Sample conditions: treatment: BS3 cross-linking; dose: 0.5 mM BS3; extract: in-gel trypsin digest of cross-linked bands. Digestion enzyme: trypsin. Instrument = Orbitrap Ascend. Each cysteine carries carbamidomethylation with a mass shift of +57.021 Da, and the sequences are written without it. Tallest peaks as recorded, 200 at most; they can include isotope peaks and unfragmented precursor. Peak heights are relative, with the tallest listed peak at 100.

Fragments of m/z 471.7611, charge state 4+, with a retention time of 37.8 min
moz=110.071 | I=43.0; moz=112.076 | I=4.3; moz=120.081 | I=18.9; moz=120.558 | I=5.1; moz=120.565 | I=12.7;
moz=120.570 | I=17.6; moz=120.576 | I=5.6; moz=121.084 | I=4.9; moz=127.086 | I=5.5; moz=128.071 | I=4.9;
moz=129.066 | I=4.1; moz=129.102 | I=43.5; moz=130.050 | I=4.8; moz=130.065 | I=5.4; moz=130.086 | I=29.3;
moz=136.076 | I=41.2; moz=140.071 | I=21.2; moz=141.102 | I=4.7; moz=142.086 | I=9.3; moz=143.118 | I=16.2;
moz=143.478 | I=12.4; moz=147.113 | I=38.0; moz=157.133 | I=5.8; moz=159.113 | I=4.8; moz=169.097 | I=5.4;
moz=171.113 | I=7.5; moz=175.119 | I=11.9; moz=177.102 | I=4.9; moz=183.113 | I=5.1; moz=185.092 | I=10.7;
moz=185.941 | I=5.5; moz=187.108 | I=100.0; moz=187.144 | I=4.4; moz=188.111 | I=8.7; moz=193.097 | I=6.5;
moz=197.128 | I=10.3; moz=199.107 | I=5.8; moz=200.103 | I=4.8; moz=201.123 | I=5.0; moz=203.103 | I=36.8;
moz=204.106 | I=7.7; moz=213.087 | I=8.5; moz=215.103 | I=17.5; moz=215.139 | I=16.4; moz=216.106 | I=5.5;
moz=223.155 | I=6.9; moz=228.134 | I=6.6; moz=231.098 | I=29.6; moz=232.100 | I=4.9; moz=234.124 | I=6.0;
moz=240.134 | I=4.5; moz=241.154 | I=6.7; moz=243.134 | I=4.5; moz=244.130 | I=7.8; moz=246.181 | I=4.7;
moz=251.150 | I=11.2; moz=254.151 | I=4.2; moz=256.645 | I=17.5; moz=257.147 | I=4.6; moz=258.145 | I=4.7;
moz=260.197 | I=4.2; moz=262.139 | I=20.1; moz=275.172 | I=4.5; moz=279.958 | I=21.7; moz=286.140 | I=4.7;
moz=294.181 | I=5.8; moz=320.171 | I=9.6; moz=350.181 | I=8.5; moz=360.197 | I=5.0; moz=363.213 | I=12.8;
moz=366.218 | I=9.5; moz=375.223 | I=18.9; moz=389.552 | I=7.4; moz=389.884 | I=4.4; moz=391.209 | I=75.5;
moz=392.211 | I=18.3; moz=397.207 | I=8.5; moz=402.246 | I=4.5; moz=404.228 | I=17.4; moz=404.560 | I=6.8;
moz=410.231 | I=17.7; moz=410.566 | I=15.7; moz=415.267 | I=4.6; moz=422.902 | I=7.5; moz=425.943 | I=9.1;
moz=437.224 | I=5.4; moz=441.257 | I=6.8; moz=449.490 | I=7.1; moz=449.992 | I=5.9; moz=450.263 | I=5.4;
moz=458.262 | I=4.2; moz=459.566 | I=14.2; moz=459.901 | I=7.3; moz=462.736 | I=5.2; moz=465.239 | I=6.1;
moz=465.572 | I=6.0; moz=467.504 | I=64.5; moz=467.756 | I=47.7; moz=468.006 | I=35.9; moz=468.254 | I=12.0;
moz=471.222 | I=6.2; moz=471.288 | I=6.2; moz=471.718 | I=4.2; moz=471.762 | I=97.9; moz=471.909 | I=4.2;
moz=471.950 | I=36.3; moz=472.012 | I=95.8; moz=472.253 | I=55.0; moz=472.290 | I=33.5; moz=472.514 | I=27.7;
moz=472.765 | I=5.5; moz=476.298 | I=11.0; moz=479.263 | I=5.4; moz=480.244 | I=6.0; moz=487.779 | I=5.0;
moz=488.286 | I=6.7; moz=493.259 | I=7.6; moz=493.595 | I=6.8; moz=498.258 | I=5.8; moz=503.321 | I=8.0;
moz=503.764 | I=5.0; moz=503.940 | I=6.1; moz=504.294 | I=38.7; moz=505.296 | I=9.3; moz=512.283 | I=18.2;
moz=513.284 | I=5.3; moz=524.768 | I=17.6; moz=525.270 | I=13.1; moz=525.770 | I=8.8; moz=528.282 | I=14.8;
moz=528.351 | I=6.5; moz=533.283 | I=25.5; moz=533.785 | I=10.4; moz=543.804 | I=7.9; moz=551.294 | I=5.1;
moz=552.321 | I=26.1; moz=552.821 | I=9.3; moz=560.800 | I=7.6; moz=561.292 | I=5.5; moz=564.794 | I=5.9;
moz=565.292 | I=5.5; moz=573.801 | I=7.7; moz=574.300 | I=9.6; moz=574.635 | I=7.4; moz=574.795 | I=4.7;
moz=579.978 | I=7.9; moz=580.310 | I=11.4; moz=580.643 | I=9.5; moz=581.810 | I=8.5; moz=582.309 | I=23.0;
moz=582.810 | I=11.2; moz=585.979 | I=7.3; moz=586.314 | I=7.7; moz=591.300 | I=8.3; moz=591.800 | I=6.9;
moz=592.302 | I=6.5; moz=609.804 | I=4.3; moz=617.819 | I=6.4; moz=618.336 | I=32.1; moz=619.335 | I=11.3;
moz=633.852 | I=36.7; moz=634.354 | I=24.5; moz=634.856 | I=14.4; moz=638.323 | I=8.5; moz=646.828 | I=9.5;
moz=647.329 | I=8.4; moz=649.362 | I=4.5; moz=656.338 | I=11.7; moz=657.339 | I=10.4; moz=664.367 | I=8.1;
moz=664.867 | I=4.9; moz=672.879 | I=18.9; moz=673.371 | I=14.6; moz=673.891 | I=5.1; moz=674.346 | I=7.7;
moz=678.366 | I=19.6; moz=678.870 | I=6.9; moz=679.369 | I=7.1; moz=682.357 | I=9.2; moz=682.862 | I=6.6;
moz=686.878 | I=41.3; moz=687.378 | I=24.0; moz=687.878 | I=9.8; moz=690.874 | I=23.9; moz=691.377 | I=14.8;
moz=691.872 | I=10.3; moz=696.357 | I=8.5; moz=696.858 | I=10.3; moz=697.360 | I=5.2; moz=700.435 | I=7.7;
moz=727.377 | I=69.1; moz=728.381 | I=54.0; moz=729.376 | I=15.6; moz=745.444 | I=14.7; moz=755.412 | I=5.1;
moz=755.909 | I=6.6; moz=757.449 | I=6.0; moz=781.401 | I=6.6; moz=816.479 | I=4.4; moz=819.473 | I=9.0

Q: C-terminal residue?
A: Lysine, K.

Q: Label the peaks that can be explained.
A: 147.11 -> y1, 262.14 -> y2, 375.22 -> y3, 512.28 -> y4, 256.65 -> y4²⁺, 819.47 -> y7, 488.29 -> y8²⁺, 552.32 -> y9²⁺, 633.85 -> y10²⁺, 422.90 -> y10³⁺, 690.87 -> y11²⁺, 320.17 -> b2, 391.21 -> b3, 504.29 -> b4, 618.34 -> b5, 781.40 -> b6, 533.28 -> b8²⁺, 581.81 -> b9²⁺, 686.88 -> b11²⁺, 755.41 -> b12²⁺, 503.94 -> b12³⁺, 579.98 -> b14³⁺, 129.10 -> y1-H2O, 130.09 -> y1-NH3, 244.13 -> y2-H2O, 543.80 -> y9-NH3²⁺, 682.36 -> y11-NH3²⁺, 524.77 -> b8-NH3²⁺, 678.37 -> b11-NH3²⁺, 363.21 -> a3, 476.30 -> a4, 467.50 -> prec-NH3⁴⁺, 471.76 -> prec⁴⁺, 223.16 -> internal-LH-CO, 228.13 -> internal-LN, 251.15 -> internal-LH, 479.26 -> internal-LHID, 673.37 -> internal-PPLHID, 110.07 -> H immonium, 136.08 -> Y immonium, 257.15 -> y4²⁺+i, 392.21 -> b3+i, 467.76 -> prec-NH3⁴⁺+i, 468.01 -> prec-NH3⁴⁺+2i, 468.25 -> prec-NH3⁴⁺+3i, 472.01 -> prec⁴⁺+i, 505.30 -> b4+i, 513.28 -> y4+i, 525.27 -> b8-NH3²⁺+i, 525.77 -> b8-NH3²⁺+2i, 533.79 -> b8²⁺+i, 552.82 -> y9²⁺+i, 580.31 -> b14³⁺+i, 580.64 -> b14³⁺+2i, 619.34 -> b5+i, 634.35 -> y10²⁺+i, 634.86 -> y10²⁺+2i, 678.87 -> b11-NH3²⁺+i, 679.37 -> b11-NH3²⁺+2i, 682.86 -> y11-NH3²⁺+i, 687.38 -> b11²⁺+i, 687.88 -> b11²⁺+2i, 691.38 -> y11²⁺+i, 691.87 -> y11²⁺+2i, 755.91 -> b12²⁺+i

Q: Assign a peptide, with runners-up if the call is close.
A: RYALNYQRPPLHIDK
ID confidence: secure, 99%
Not ruled out: none